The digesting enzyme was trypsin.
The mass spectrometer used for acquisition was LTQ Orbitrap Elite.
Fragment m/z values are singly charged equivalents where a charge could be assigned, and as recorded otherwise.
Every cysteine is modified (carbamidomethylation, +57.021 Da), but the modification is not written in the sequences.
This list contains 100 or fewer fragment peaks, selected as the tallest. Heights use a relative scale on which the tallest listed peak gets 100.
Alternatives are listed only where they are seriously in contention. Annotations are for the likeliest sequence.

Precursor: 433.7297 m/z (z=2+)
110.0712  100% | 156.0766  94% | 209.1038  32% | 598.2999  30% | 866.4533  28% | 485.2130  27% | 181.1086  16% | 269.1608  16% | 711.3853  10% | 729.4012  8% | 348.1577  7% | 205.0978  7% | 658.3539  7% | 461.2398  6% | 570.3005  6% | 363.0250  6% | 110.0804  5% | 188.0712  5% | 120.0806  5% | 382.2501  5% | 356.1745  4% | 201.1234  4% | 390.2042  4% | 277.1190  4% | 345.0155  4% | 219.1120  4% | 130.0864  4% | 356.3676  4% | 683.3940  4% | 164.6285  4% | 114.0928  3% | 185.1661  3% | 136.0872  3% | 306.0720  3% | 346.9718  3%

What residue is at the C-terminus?
H = histidine.

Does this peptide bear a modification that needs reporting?
None to report.

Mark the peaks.
156.0766 y1 +H, 269.1608 y2 +I, 382.2501 y3 +I, 658.3539 y5 +FE, 729.4012 y6 +A, 209.1038 b2 +HA, 356.1745 b3 +F, 485.2130 b4 +E, 598.2999 b5 +I, 711.3853 b6 +I, 181.1086 a2, 570.3005 a5, 683.3940 a6, 866.4533 p, 219.1120 int(AF), 277.1190 int(FE), 348.1577 int(AFE), 390.2042 int(FEI), 461.2398 int(AFEI), 110.0712 imm(H), 120.0806 imm(F)

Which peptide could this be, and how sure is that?
1) HAFEIIH - 0.99

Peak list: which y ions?
y1, y2, y3, y5 and y6.

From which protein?
Small ribosomal subunit protein uS7 (RPS5, P46782), residues 95 to 101.